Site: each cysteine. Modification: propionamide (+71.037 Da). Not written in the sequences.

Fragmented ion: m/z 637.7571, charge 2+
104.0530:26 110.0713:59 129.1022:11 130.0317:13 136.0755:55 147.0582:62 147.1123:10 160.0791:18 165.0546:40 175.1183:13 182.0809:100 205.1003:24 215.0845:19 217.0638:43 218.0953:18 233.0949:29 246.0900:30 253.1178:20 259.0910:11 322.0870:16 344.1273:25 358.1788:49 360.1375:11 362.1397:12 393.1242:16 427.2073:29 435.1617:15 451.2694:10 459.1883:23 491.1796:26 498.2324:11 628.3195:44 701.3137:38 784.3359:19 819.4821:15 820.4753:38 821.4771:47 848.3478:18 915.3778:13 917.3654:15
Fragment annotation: 182.0809: y(1) | 253.1178: y(2) | 784.3359: y(6) | 233.0949: b(2) | 362.1397: b(3) | 491.1796: b(4) | 701.3137: b(6) | 848.3478: b(7) | 215.0845: b(2)-H2O | 344.1273: b(3)-H2O | 205.1003: a(2) | 358.1788: internal-PLM(ox) | 360.1375: internal-TEE | 393.1242: internal-M(ox)CA | 104.0530: imm(M) | 136.0755: imm(Y)
Possible sequences:
1. MTEEPLM(ox)CAY (0.98)
Precursor mass error: -2.5 ppm
Explained intensity: 45%
Bonds covered: 7 of 9
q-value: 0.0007
From protein: Medium-chain specific acyl-CoA dehydrogenase, mitochondrial (ACADM, Q3SZB4)
Residues: 149-158
Observed mass: 1273.500 Da
Specificity: one end was not made by the enzyme

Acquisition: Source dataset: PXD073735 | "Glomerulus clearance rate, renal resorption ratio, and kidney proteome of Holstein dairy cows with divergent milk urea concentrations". Organism: Bos taurus. Sample conditions: strain: German Holstein; material: kidney cortex and medulla; medium: total mixed ration, 15% crude protein. The sample was digested using trypsin. The measurements were made on Q Exactive HF.